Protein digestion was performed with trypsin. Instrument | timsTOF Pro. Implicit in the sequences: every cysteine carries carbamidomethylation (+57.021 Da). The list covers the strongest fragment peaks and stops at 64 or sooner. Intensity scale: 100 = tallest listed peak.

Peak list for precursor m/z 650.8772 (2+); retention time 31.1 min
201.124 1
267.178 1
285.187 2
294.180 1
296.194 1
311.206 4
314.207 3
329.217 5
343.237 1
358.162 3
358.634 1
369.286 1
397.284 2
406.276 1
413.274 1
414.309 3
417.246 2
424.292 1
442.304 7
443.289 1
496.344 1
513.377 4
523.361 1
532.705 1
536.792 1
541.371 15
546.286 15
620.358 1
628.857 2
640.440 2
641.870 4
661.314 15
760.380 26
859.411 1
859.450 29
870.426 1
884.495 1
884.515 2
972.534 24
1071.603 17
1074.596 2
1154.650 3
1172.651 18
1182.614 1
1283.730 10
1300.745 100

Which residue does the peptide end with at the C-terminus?
Arginine (R)

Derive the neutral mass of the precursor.
1299.740 Da, where the mass equals 2 times (m/z − 1.00728).

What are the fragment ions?
417.246  y3+
546.286  y4+
661.314  y5+
760.380  y6+
859.450  y7+
972.534  y8+
1071.603  y9+
1172.651  y10+
329.217  b3+
442.304  b4+
541.371  b5+
640.440  b6+
884.515  b8+
1154.650  y10-H2O+
311.206  b3-H2O+
424.292  b4-H2O+
523.361  b5-H2O+
414.309  a4+
513.377  a5+
641.870  prec-H2O++
1300.745  prec+
201.124  internal-TV
296.194  internal-TVI-H2O
314.207  internal-TVI
358.162  internal-DEL
413.274  internal-TVIV

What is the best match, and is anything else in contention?
KTVIVVDELER, very high

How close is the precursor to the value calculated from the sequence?
m/z (calc) = 650.8772; error = 0.0 ppm.

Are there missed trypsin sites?
The chain stayed uncut after K1, which makes 1.

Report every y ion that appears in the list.
y3, y4, y5, y6, y7, y8, y9 and y10.

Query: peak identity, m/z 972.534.
Ion: y8+. m/z: 972.534. Corresponds to the last 8 residues (IVVDELER), charge 1+.